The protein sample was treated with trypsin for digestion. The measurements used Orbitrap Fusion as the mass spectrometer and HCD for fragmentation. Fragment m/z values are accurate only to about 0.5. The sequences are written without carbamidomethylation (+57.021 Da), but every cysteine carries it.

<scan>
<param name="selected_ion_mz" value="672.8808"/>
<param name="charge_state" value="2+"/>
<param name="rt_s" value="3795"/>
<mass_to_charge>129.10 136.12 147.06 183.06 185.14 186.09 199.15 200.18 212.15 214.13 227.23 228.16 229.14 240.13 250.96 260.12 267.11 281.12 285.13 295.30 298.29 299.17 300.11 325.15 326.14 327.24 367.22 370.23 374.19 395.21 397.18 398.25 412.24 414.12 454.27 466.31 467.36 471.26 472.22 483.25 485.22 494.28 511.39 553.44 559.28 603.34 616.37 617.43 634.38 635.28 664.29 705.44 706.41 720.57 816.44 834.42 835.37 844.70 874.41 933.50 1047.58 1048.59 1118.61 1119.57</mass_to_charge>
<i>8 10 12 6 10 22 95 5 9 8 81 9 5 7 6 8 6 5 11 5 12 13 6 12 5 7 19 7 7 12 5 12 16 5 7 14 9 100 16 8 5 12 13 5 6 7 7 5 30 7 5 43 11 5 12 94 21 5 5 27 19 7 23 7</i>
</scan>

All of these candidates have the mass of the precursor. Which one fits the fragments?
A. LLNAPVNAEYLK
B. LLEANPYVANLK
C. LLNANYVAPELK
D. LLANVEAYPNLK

Option D, LLANVEAYPNLK. Matches (b and y ions) = 8 for A, 6 for B, 8 for C and 17 for D.

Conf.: firm, 99%
Assigned peaks: 471.26 [y4], 199.15 [a2], 834.42 [y7], 227.23 [b2], 705.44 [y6], 634.38 [y5], 933.50 [y8], 1118.61 [y10], 835.37 [y7 M+1], 1047.58 [y9], 472.22 [y4 M+1], 412.24 [b4], 511.39 [b5], 298.29 [b3], 147.06 [y1], 395.21 [b4-NH3], 494.28 [b5-NH3], 816.44 [y7-H2O], 706.41 [y6 M+1], 136.12 [immonium Y], 260.12 [y2], 129.10 [y1-H2O], 374.19 [y3], 454.27 [y4-NH3], 1119.57 [y10 M+1], 635.28 [y5 M+1], 1048.59 [y9 M+1], 874.41 [b8]